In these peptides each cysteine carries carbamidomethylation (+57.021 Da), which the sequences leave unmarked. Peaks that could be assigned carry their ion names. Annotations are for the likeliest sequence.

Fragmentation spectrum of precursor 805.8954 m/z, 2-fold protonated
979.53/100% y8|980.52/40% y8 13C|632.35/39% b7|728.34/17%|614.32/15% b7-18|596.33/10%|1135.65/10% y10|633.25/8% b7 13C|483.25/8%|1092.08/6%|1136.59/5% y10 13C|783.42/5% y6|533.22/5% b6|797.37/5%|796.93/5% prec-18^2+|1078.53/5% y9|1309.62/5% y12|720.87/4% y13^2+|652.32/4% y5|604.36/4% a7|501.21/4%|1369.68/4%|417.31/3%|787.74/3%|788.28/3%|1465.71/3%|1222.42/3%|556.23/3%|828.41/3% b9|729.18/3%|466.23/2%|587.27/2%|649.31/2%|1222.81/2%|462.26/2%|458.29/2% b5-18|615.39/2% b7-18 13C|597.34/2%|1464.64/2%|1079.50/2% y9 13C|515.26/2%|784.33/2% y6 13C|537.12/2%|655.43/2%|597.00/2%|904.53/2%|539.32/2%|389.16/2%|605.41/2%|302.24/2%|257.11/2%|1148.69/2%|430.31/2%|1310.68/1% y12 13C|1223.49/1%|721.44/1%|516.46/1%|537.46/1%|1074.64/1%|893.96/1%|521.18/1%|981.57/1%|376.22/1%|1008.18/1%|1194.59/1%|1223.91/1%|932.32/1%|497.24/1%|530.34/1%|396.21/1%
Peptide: VAMSSGVPVMDNYIK, 0.99
PTMs: none
Elemental formula: C70H115N17O22S2
Calculated monoisotopic mass: 1609.7844 Da
Precursor error: -5.1 ppm
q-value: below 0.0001

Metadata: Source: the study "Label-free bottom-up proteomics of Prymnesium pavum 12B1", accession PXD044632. In terms of species, the sample is from Prymnesium parvum. Recorded for this sample: strain: 12B1; material: lyophilized cell pellet; extract: tryptic peptides (urea/SDS lysate). Protease used: trypsin. Data were collected with CID fragmentation on Orbitrap Fusion. Fragment m/z values are accurate only to about 0.5.